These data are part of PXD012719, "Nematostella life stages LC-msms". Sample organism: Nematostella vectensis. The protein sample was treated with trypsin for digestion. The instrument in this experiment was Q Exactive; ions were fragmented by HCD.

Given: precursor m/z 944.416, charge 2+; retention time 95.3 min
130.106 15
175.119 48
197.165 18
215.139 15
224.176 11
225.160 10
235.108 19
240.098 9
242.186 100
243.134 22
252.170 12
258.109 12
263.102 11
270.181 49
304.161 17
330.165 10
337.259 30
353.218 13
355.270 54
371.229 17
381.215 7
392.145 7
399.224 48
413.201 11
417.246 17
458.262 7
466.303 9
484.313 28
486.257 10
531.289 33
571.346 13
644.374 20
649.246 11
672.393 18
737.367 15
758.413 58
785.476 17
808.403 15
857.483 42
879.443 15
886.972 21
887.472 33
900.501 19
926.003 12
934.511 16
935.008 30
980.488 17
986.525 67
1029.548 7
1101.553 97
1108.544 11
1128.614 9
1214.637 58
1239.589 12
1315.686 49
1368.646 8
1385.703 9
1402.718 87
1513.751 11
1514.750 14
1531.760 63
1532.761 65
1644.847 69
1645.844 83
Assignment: DFEQEMQTAASSSSIEK, tentative, 45%; alternatively DFEQEMQTAASSSSLEK, tentative, 45%
Precursor neutral mass: 1886.817 Da
Peaks accounted for, taking the likeliest candidate: 235.108 [a2], 263.102 [b2], 371.229 [y3-H2O], 392.145 [b3], 458.262 [y4-H2O], 649.246 [b5], 737.367 [y7], 808.403 [y8], 879.443 [y9], 980.488 [y10], 1108.544 [y11], 1239.589 [y12]